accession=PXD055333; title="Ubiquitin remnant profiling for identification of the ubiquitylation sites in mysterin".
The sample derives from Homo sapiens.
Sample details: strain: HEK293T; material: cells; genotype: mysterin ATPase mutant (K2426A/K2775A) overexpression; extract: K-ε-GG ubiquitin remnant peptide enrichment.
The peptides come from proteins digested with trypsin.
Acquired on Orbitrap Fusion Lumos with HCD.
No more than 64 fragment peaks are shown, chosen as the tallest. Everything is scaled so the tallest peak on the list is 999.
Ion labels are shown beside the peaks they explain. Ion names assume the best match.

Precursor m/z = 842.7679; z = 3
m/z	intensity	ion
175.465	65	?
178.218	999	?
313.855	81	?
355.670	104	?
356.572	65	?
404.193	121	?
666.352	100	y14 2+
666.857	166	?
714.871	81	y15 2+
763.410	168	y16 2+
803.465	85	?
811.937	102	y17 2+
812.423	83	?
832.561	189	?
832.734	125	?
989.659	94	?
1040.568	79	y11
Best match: QQQMPPPPPPPPPPPPAGGTGGK(gg)GK (35%); alternatively QQQMPPPPPPPPPPPPAGGTGGKGK(gg) (25%); alternatively other (40%)
Localization is not certain.